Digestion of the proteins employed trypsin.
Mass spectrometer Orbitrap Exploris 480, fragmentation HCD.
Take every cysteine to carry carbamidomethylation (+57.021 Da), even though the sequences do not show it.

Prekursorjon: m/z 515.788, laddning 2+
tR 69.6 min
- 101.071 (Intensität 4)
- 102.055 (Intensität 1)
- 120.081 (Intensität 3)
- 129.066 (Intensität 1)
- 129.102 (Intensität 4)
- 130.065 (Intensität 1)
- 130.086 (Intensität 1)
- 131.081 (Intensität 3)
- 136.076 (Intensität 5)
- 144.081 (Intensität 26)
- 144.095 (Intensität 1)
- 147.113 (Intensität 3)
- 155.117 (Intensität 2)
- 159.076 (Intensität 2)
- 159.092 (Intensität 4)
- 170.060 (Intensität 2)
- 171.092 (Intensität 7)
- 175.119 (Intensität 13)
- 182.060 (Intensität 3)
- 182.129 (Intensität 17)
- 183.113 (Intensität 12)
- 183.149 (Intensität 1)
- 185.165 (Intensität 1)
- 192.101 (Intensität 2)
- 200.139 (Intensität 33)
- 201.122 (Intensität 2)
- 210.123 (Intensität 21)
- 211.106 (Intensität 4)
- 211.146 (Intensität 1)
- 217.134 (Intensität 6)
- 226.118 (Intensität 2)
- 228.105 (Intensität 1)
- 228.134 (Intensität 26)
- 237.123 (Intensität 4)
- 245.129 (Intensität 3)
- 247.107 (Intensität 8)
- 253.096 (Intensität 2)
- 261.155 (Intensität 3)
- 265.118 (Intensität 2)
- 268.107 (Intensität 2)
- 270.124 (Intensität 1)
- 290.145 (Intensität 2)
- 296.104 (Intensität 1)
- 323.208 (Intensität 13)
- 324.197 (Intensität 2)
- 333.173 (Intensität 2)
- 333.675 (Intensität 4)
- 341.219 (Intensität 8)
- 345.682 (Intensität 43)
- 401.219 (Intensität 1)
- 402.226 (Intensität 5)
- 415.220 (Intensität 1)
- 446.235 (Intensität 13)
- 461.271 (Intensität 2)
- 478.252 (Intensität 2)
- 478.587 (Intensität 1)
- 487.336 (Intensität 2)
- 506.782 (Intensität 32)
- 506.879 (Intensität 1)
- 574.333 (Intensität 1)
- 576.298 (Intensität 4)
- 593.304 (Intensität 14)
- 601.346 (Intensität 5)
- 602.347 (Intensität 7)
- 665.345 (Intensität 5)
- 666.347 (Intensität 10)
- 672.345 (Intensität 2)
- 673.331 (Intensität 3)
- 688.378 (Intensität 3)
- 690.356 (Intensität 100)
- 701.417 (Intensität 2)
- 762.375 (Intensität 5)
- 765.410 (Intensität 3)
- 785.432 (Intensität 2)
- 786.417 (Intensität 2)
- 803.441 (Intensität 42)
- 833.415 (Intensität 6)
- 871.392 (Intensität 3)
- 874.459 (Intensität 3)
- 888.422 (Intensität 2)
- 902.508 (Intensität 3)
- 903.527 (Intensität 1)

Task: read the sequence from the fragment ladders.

The 2+ precursor ion, m/z 515.788, has neutral mass 1029.561 Da.

From a start of water plus a proton (19.018), the y ions read from the C-terminal end:
y1 175.119: +156.101 = R
y2 290.145: +115.026 = D
y 446.235: +156.090 = possibly R, or G + V
y 593.304: +147.069 = F
y 690.356: +97.052 = P
y 803.441: +113.085 = L/I
y 902.508: +99.067 = V
Remaining mass between the last y ion and MH+: 128.06 = Q

b series from the N-terminal end, starting value H+ (1.007):
b2 228.134: +227.127 = possibly A + R, or L/I + N, or Q + V
b3 341.219: +113.085 = L/I

From these steps alone: QVLPF[gap 156.090]DR. Any L could be I.

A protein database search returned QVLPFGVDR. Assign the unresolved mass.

GV accounts for the 156.090 gap (calc. 156.090).
Its calculated mass is 1029.561 Da, and the precursor gives 1029.561.

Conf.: 0.99
Ion assignments: a1 at 101.071; Imm-F at 120.081; y1 at 175.119; int LP-CO at 183.149; a2 at 200.139; b2-H2O at 210.123; b2-NH3 at 211.106; int LP at 211.146; int PF-CO at 217.134; b2 at 228.134; int PF at 245.129; y2 at 290.145; b3-H2O at 323.208; b3 at 341.219; y6 2+ at 345.682; int PFGV at 401.219; y7 2+ at 402.226; y4 at 446.235; parent-H2O 2+ at 506.782; y5 at 593.304; y6-H2O at 672.345; y6-NH3 at 673.331; y6 at 690.356; y7-H2O at 785.432; y7-NH3 at 786.417; y7 at 803.441; y8 at 902.508